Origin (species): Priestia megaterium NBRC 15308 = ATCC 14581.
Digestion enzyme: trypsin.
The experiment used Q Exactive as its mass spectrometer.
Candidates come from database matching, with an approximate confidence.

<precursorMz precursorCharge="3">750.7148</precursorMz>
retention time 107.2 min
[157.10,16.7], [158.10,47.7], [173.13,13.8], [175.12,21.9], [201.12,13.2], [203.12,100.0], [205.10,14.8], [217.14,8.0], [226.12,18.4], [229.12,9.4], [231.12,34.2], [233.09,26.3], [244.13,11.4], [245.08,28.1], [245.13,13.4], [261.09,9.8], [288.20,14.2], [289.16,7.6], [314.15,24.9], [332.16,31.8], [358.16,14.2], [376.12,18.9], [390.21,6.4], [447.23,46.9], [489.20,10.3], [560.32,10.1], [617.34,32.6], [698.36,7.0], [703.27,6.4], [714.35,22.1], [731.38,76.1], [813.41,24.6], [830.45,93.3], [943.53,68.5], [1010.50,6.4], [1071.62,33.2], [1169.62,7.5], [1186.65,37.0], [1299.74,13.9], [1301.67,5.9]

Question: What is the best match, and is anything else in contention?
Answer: MVTMIDEMLDKIVNGLGTGGR (secure, 99%)

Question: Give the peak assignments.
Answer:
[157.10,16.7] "none", [158.10,47.7] "none", [173.13,13.8] "internal VT-CO", [175.12,21.9] "y1", [201.12,13.2] "internal VT", [203.12,100.0] "a2", [205.10,14.8] "internal TM-CO", [217.14,8.0] "internal MI-CO", [226.12,18.4] "none", [229.12,9.4] "internal ID", [231.12,34.2] "b2", [233.09,26.3] "internal TM", [244.13,11.4] "internal DK", [245.08,28.1] "internal DE", [245.13,13.4] "internal MI", [261.09,9.8] "internal EM", [288.20,14.2] "none", [289.16,7.6] "y3", [314.15,24.9] "b3-H2O", [332.16,31.8] "b3", [358.16,14.2] "internal IDE", [376.12,18.9] "internal DEM", [390.21,6.4] "y4", [447.23,46.9] "y5", [489.20,10.3] "internal MIDE", [560.32,10.1] "y6", [617.34,32.6] "y7", [698.36,7.0] "none", [703.27,6.4] "none", [714.35,22.1] "y8-NH3", [731.38,76.1] "y8", [813.41,24.6] "none", [830.45,93.3] "y9", [943.53,68.5] "y10", [1010.50,6.4] "y19²⁺", [1071.62,33.2] "y11", [1169.62,7.5] "y12-NH3", [1186.65,37.0] "y12", [1299.74,13.9] "y13", [1301.67,5.9] "none"

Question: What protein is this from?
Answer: Flagellar hook-associated protein 1 (flgK, A0A0B6AIE2), residues 487 to 507.

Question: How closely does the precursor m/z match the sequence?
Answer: Theoretical m/z = 750.7145, thus error = +0.3 ppm.